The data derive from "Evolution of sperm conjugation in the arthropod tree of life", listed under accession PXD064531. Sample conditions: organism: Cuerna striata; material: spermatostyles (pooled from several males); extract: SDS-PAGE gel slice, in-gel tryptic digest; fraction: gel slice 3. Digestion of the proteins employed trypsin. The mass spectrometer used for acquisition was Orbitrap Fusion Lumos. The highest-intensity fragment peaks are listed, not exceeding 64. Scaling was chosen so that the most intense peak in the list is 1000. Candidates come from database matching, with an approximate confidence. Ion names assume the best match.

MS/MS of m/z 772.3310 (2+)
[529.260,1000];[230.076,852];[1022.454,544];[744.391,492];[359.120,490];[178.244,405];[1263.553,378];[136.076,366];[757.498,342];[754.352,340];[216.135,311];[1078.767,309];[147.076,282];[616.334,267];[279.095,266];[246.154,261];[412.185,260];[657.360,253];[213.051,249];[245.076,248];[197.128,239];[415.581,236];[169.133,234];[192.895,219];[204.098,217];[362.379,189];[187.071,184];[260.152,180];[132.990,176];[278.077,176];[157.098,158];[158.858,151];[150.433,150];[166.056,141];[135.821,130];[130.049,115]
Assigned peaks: y1-NH3 = 130.049, Imm-Y = 136.076, y1 = 147.076, int PV-CO = 169.133, y2-NH3 = 187.071, int PV = 197.128, y2 = 204.098, b2-NH3 = 213.051, int SK = 216.135, b2 = 230.076, int DE = 245.076, int YD = 279.095, b3 = 359.120, y5 = 529.260, y6 = 657.360, y7 = 744.391
Best candidate: NDEYDYSKPVEGQ
Match probability: 0.99
PTMs: none | Calculated monoisotopic mass: 1542.6474 Da | Bond coverage: 7 of 12 | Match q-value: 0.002 | Neutral mass: 1542.647 Da